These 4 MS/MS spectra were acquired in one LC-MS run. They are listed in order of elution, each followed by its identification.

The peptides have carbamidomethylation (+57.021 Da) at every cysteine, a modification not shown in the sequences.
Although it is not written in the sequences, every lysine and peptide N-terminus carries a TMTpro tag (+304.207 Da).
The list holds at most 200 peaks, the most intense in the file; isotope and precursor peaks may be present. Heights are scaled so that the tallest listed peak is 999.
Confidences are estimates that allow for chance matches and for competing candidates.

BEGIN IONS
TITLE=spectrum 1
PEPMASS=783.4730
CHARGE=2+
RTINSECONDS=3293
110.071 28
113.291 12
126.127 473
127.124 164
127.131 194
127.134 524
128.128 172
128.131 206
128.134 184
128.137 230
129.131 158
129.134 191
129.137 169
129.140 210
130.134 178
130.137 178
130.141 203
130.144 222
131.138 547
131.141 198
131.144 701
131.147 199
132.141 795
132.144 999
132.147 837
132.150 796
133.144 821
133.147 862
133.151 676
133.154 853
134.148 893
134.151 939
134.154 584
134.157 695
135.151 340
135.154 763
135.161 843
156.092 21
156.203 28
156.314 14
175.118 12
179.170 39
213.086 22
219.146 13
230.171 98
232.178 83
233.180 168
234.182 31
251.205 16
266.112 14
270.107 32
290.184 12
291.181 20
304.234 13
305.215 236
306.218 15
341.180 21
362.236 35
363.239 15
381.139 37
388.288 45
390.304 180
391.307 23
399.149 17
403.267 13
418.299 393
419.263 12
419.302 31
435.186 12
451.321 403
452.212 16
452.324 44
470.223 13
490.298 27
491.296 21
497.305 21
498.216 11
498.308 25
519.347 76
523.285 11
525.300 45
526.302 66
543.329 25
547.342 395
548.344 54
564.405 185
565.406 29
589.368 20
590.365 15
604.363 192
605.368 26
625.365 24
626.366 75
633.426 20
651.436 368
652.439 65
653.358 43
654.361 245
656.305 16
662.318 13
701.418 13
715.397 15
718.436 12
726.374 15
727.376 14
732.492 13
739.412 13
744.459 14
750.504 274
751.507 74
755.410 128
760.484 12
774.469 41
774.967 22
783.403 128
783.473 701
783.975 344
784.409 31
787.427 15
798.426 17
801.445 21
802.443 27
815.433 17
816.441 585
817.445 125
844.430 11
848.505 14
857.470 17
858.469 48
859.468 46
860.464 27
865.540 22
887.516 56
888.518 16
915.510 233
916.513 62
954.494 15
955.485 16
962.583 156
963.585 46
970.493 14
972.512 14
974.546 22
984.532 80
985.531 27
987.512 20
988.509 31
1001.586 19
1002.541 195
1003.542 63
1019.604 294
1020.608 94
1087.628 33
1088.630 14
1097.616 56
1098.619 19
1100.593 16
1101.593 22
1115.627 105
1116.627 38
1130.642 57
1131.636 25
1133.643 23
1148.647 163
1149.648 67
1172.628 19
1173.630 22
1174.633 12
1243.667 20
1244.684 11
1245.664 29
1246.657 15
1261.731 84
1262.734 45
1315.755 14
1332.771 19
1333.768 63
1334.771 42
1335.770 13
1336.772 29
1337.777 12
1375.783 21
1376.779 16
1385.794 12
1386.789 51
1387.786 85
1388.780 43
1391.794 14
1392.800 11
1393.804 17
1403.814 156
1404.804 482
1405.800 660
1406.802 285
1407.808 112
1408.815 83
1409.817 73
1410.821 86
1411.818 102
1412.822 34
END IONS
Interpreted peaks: 126.127: reporter | 127.124: reporter | 127.131: reporter | 127.134: reporter | 128.128: reporter | 128.131: reporter | 128.134: reporter | 128.137: reporter | 129.131: reporter | 129.134: reporter | 129.137: reporter | 129.140: reporter | 130.134: reporter | 130.137: reporter | 130.141: reporter | 130.144: reporter | 131.138: reporter | 131.141: reporter | 131.144: reporter | 131.147: reporter | 132.141: reporter | 132.144: reporter | 132.147: reporter | 132.150: reporter | 133.144: reporter | 133.147: reporter | 133.151: reporter | 133.154: reporter | 134.148: reporter | 134.151: reporter | 134.154: reporter | 134.157: reporter | 135.151: reporter | 135.154: reporter | 135.161: reporter | 213.086: PD internal | 270.107: GPD internal | 305.215: intact tag | 306.218: intact tag isotope | 390.304: a1 | 391.307: a1 isotope | 399.149: EGPD internal | 418.299: b1 | 419.302: b1 isotope | 451.321: y1 | 452.324: y1 isotope | 519.347: a2 | 547.342: b2 | 548.344: b2 isotope | 564.405: y2 | 565.406: y2 isotope | 604.363: b3 | 605.368: b3 isotope | 633.426: y3-H2O | 651.436: y3 | 652.439: y3 isotope | 701.418: b4 | 732.492: y4-H2O | 750.504: y4 | 751.507: y4 isotope | 774.469: precursor-H2O 2+ | 774.967: precursor-H2O 2+ isotope | 783.473: precursor 2+ | 783.975: precursor 2+ isotope | 798.426: b5-H2O | 816.441: b5 | 817.445: b5 isotope | 848.505: y5-NH3 | 887.516: a6 | 888.518: a6 isotope | 915.510: b6 | 916.513: b6 isotope | 962.583: y6 | 963.585: y6 isotope | 974.546: a7 | 984.532: b7-H2O | 985.531: b7-H2O isotope | 1001.586: y7-H2O | 1002.541: b7 | 1003.542: b7 isotope | 1019.604: y7 | 1020.608: y7 isotope | 1087.628: a8 | 1088.630: a8 isotope | 1097.616: b8-H2O | 1098.619: b8-H2O isotope | 1115.627: b8 | 1116.627: b8 isotope | 1130.642: y8-H2O | 1131.636: y8-H2O isotope | 1148.647: y8 | 1149.648: y8 isotope
Assignment: LEGPDVSLK
P(correct): 0.99
PTMs: only the fixed ones
Error: -0.5 ppm
Protein match: Neuroblast differentiation-associated protein AHNAK (AHNAK, Q09666)

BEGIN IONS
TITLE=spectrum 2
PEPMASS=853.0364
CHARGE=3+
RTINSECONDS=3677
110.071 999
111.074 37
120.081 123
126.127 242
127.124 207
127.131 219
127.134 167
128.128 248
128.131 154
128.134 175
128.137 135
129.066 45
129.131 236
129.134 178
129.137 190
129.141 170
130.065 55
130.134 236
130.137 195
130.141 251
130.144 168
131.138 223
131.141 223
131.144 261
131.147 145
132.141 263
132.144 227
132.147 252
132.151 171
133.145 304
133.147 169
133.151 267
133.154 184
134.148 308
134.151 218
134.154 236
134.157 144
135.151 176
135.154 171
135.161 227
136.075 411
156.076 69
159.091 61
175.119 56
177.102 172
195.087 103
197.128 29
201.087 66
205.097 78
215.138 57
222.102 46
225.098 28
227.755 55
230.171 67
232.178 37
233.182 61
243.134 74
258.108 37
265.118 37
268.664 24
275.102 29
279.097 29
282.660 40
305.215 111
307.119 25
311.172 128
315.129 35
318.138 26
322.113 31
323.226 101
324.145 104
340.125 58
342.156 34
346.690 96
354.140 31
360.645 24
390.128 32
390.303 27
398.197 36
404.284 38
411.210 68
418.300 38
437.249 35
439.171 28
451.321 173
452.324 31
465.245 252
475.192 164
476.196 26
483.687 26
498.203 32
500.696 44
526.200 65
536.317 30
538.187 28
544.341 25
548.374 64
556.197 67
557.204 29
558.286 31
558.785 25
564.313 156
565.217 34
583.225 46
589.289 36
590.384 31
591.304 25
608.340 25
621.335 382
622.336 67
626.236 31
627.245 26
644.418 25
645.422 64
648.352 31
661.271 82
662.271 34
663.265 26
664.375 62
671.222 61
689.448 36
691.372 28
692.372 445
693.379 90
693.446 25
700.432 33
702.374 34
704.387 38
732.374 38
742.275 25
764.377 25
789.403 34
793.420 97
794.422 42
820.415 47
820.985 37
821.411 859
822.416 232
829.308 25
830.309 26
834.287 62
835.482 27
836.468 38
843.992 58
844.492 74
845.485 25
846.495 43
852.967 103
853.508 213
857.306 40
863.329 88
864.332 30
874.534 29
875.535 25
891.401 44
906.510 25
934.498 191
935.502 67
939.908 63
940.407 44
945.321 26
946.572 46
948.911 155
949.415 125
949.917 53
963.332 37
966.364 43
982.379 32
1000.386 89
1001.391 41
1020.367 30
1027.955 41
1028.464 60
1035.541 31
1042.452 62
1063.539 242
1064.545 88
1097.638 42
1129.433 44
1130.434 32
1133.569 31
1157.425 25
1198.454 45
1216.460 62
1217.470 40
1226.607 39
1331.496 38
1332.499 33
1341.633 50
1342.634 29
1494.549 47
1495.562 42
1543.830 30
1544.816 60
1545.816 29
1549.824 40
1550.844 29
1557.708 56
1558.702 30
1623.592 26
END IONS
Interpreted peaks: 110.071: H immonium | 111.074: H immonium isotope | 120.081: F immonium | 126.127: reporter | 127.124: reporter | 127.131: reporter | 127.134: reporter | 128.128: reporter | 128.131: reporter | 128.134: reporter | 128.137: reporter | 129.066: GA internal | 129.131: reporter | 129.134: reporter | 129.137: reporter | 129.141: reporter | 130.134: reporter | 130.137: reporter | 130.141: reporter | 130.144: reporter | 131.138: reporter | 131.141: reporter | 131.144: reporter | 131.147: reporter | 132.141: reporter | 132.144: reporter | 132.147: reporter | 132.151: reporter | 133.145: reporter | 133.147: reporter | 133.151: reporter | 133.154: reporter | 134.148: reporter | 134.151: reporter | 134.154: reporter | 134.157: reporter | 135.151: reporter | 135.154: reporter | 135.161: reporter | 136.075: Y immonium | 159.091: W immonium | 177.102: GF-CO internal | 195.087: HG internal | 201.087: AE internal | 205.097: GF internal | 215.138: EL-CO internal | 225.098: HS internal | 243.134: EL internal | 258.108: GAE internal | 279.097: YD internal | 305.215: intact tag | 322.113: HSD-H2O internal | 324.145: WH internal | 340.125: HSD internal | 342.156: HGF internal | 354.140: SEH internal | 437.249: a1 | 439.171: DWH internal | 465.245: b1 | 475.192: y4 | 476.196: y4 isotope | 500.696: y8 2+ | 526.200: HSDW internal | 536.317: a2 | 564.313: b2 | 565.217: y9 2+ | 621.335: b3 | 622.336: b3 isotope | 661.271: y5 | 662.271: y5 isotope | 664.375: a4 | 692.372: b4 | 693.379: b4 isotope | 793.420: a5 | 794.422: a5 isotope | 821.411: b5 | 822.416: b5 isotope | 863.329: y7 | 864.332: y7 isotope | 891.401: b13 2+ | 934.498: b6 | 935.502: b6 isotope | 939.908: b14-H2O 2+ | 940.407: b14-H2O 2+ isotope | 948.911: b14 2+ | 949.415: b14 2+ isotope | 949.917: b14 2+ 2nd isotope | 982.379: y8-H2O | 1000.386: y8 | 1001.391: y8 isotope | 1035.541: a7 | 1063.539: b7 | 1064.545: b7 isotope | 1129.433: y9 | 1130.434: y9 isotope | 1198.454: y10-H2O | 1216.460: y10 | 1217.470: y10 isotope | 1226.607: b8 | 1331.496: y11 | 1332.499: y11 isotope | 1341.633: b9 | 1342.634: b9 isotope | 1494.549: y12 | 1495.562: y12 isotope | 1557.708: b11 | 1558.702: b11 isotope | 1623.592: y13
Assignment: CVGAELEYDSEHSDWHGFD
P(correct): 0.99
PTMs: only the fixed ones
Error: +1.9 ppm
Protein match: Adipose-secreted signaling protein (ADISSP, Q9GZN8)

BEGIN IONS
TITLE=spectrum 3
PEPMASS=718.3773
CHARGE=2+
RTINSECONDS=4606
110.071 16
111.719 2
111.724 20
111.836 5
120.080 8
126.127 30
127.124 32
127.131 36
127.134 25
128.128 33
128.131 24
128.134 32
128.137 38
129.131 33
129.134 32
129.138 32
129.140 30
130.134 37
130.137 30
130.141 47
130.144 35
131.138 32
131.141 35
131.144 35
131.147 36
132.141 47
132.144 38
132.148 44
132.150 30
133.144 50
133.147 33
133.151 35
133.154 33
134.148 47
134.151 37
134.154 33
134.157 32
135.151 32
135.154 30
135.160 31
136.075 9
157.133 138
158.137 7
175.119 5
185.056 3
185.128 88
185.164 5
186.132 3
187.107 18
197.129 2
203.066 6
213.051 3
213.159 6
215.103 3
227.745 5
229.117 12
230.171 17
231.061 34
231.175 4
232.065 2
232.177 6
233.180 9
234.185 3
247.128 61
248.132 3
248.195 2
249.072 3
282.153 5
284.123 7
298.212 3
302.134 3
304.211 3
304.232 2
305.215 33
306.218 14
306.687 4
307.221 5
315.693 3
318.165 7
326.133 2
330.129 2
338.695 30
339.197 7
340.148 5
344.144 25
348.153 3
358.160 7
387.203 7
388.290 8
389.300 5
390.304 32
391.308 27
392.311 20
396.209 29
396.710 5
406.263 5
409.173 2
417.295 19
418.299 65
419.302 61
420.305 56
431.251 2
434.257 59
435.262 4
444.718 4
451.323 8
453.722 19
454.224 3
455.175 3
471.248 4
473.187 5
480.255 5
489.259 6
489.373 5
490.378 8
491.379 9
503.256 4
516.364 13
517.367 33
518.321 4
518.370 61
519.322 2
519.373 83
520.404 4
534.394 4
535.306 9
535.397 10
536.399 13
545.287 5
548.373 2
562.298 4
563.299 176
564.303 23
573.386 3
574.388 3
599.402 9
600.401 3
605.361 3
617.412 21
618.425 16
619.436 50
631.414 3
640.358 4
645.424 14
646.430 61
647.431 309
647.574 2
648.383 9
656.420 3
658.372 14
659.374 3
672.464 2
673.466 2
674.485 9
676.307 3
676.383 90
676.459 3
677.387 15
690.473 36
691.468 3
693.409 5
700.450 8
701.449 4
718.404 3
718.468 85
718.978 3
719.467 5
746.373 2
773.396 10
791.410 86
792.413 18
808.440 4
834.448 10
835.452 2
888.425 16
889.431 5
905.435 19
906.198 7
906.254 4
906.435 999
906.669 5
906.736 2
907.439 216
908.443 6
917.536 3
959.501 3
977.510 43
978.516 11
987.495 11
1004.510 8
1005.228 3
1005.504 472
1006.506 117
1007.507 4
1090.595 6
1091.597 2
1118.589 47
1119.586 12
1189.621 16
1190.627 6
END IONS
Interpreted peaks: 126.127: reporter | 127.124: reporter | 127.131: reporter | 127.134: reporter | 128.128: reporter | 128.131: reporter | 128.134: reporter | 128.137: reporter | 129.131: reporter | 129.134: reporter | 129.138: reporter | 129.140: reporter | 130.134: reporter | 130.137: reporter | 130.141: reporter | 130.144: reporter | 131.138: reporter | 131.141: reporter | 131.144: reporter | 131.147: reporter | 132.141: reporter | 132.144: reporter | 132.148: reporter | 132.150: reporter | 133.144: reporter | 133.147: reporter | 133.151: reporter | 133.154: reporter | 134.148: reporter | 134.151: reporter | 134.154: reporter | 134.157: reporter | 135.151: reporter | 135.154: reporter | 135.160: reporter | 157.133: IA-CO internal | 158.137: IA-CO internal isotope | 185.128: IA internal | 185.164: VI-CO internal | 186.132: IA internal isotope | 187.107: DV-CO internal | 203.066: DD-CO internal | 213.159: VI internal | 215.103: DV internal | 229.117: y2-H2O | 231.061: DD internal | 232.065: DD internal isotope | 247.128: y2 | 248.132: y2 isotope | 298.212: IAL internal | 305.215: intact tag | 306.218: intact tag isotope | 307.221: intact tag 2nd isotope | 318.165: y3 | 330.129: DDV internal | 340.148: ELD-H2O internal | 344.144: LDD internal | 358.160: ELD internal | 406.263: a1 | 431.251: y4 | 434.257: b1 | 435.262: b1 isotope | 473.187: ELDD internal | 535.306: a2 | 545.287: b2-H2O | 563.299: b2 | 564.303: b2 isotope | 648.383: a3 | 658.372: b3-H2O | 659.374: b3-H2O isotope | 676.383: b3 | 677.387: b3 isotope | 773.396: b4-H2O | 791.410: b4 | 792.413: b4 isotope | 888.425: b5-H2O | 889.431: b5-H2O isotope | 906.435: b5 | 907.439: b5 isotope | 908.443: b5 2nd isotope | 977.510: a6 | 978.516: a6 isotope | 987.495: b6-H2O | 1005.504: b6 | 1006.506: b6 isotope | 1007.507: b6 2nd isotope | 1090.595: a7 | 1091.597: a7 isotope | 1118.589: b7 | 1119.586: b7 isotope | 1189.621: b8 | 1190.627: b8 isotope
Assignment: EELDDVIALD
P(correct): 0.99
PTMs: only the fixed ones
Error: -1.0 ppm
Protein match: SUMO-activating enzyme subunit 2 (UBA2, Q9UBT2)

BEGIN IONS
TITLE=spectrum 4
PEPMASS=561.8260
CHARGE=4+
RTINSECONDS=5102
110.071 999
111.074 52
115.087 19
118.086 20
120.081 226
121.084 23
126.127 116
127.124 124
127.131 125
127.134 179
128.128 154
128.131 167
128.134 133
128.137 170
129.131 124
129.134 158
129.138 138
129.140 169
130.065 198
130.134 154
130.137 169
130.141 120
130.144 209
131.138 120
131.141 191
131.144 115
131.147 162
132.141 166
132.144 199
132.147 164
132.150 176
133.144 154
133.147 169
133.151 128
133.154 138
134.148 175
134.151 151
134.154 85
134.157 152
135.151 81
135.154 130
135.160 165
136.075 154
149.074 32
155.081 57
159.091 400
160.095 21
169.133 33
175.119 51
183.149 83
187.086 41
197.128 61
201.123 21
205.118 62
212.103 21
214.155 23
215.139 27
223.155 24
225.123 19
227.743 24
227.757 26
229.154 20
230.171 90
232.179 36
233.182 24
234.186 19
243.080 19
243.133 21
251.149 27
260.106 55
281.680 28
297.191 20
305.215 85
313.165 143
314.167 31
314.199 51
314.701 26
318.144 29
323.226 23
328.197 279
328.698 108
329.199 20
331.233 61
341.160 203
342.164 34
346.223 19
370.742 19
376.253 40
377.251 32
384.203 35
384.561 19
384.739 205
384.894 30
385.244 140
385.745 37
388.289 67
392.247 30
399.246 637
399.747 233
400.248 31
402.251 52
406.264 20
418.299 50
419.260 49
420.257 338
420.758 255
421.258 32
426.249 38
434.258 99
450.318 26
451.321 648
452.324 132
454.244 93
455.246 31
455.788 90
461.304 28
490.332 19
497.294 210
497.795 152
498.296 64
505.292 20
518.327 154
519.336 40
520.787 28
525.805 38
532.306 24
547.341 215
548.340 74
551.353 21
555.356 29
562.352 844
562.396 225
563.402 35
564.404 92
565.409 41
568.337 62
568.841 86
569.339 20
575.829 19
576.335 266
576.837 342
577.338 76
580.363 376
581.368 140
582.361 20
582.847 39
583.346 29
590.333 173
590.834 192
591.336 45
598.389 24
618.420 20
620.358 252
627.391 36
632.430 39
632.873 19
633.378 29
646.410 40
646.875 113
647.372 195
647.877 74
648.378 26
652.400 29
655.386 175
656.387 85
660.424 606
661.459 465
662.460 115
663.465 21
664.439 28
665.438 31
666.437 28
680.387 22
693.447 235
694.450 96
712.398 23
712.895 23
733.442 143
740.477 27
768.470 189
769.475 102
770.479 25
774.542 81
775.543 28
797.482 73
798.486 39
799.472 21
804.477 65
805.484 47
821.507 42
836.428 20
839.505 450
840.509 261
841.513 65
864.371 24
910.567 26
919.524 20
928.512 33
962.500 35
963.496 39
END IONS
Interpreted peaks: 110.071: H immonium | 111.074: H immonium isotope | 126.127: reporter | 127.124: reporter | 127.131: reporter | 127.134: reporter | 128.128: reporter | 128.131: reporter | 128.134: reporter | 128.137: reporter | 129.131: reporter | 129.134: reporter | 129.138: reporter | 129.140: reporter | 130.134: reporter | 130.137: reporter | 130.141: reporter | 130.144: reporter | 131.138: reporter | 131.141: reporter | 131.144: reporter | 131.147: reporter | 132.141: reporter | 132.144: reporter | 132.147: reporter | 132.150: reporter | 133.144: reporter | 133.147: reporter | 133.151: reporter | 133.154: reporter | 134.148: reporter | 134.151: reporter | 134.154: reporter | 134.157: reporter | 135.151: reporter | 135.154: reporter | 135.160: reporter | 155.081: PG internal | 159.091: W immonium | 160.095: W immonium isotope | 215.139: LE-CO internal | 223.155: HL-CO internal | 225.123: LE-H2O internal | 243.133: LE internal | 251.149: HL internal | 260.106: MQ internal | 281.680: y2-H2O 2+ | 305.215: intact tag | 328.197: b3 2+ | 328.698: b3 2+ isotope | 329.199: b3 2+ 2nd isotope | 341.160: PGW internal | 342.164: PGW internal isotope | 384.739: b4 2+ | 385.244: b4 2+ isotope | 385.745: b4 2+ 2nd isotope | 402.251: y4-H2O 2+ | 419.260: b1 | 420.257: b5 2+ | 420.758: b5 2+ isotope | 421.258: VHLA internal | 451.321: y1 | 452.324: y1 isotope | 454.244: PGWL internal | 455.246: PGWL internal isotope | 490.332: a2 | 497.294: b7 2+ | 497.795: b7 2+ isotope | 498.296: b7 2+ 2nd isotope | 518.327: b2 | 562.352: y2-H2O | 580.363: y2 | 581.368: y2 isotope | 590.333: b8 2+ | 590.834: b8 2+ isotope | 591.336: b8 2+ 2nd isotope | 627.391: a3 | 646.875: b9 2+ | 655.386: b3 | 656.387: b3 isotope | 693.447: y3 | 694.450: y3 isotope | 712.398: b10 2+ | 712.895: b10 2+ isotope | 740.477: a4 | 768.470: b4 | 769.475: b4 isotope | 770.479: b4 2nd isotope | 804.477: y4-NH3 | 805.484: y4-NH3 isotope | 821.507: y4 | 839.505: b5 | 840.509: b5 isotope | 841.513: b5 2nd isotope
Assignment: NVHLAPGWLMQLEK
P(correct): 0.99
PTMs: only the fixed ones
Error: +0.1 ppm
Protein match: Cytoplasmic dynein 1 heavy chain 1 (DYNC1H1, Q14204)

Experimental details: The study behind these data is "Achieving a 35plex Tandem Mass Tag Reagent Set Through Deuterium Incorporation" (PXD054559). Derived from Homo sapiens. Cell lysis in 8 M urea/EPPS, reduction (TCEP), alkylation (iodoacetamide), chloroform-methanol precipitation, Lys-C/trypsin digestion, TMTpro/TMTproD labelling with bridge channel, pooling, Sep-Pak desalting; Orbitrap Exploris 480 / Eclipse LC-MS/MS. Proteins were cut into peptides with trypsin. These are HCD spectra.